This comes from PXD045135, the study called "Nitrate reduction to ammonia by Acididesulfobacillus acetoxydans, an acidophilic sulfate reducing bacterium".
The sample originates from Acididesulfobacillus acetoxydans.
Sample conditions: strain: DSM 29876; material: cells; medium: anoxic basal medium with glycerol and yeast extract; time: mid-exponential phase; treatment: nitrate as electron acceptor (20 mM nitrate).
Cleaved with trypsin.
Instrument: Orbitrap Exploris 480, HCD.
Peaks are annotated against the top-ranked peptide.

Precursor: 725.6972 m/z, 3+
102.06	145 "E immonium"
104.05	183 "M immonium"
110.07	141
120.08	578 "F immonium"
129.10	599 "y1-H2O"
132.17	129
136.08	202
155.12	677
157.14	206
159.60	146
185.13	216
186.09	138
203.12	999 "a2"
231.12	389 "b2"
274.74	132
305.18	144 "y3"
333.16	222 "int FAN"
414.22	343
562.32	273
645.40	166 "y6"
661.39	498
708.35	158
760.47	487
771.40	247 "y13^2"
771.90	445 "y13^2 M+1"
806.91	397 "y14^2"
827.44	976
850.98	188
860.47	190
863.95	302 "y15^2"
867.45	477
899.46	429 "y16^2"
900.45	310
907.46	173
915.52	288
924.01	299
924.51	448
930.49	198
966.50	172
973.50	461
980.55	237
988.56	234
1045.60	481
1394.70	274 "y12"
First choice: VMFANAFTDEFEKLVQTGK, 90%
Modified residues: none
Chemical formula: C99H151N23O30S
Precursor mass error: -0.9 ppm
Backbone bonds with an ion: 8 of 18
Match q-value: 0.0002
Source protein: Alkaline-phosphatase-like, core domain protein (DEACI_0610, A0A8S0WLE2)
Protein positions: 115-133
Protein's organism: Acididesulfobacillus acetoxydans
Neutral mass: 2174.070 Da
Order not shown by the fragments: V1-M2, T8-K13, L14-Q16, T17-K19